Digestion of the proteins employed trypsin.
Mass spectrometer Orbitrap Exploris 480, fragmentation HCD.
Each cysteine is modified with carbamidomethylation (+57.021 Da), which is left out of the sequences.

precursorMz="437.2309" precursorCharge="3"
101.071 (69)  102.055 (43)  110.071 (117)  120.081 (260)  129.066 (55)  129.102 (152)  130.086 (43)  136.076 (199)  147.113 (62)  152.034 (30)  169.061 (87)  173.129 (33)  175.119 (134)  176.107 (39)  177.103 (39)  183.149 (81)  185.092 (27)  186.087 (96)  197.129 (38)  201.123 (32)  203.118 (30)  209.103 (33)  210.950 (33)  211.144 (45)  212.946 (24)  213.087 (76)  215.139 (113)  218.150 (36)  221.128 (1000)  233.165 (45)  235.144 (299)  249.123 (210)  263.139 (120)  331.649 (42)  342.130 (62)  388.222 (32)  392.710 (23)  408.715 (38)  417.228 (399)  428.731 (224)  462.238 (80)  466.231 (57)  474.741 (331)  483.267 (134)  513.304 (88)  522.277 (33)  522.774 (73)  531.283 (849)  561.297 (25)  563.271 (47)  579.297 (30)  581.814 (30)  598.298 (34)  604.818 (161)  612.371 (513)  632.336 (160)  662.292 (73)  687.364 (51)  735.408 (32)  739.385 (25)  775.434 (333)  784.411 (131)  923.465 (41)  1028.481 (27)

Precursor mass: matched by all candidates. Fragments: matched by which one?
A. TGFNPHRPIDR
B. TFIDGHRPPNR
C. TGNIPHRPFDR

TFIDGHRPPNR, candidate B. The counts of b and y ions that match are 2 for A, 7 for B and 2 for C.

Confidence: 0.99
Explained peaks: 175.119 is y1+, 483.267 is y4+, 417.228 is y7++, 474.741 is y8++, 531.283 is y9++, 604.818 is y10++, 249.123 is b2+, 408.715 is y7-NH3++, 466.231 is y8-NH3++, 522.277 is y9-H2O++, 522.774 is y9-NH3++, 221.128 is a2+, 110.071 is immonium H, 120.081 is immonium F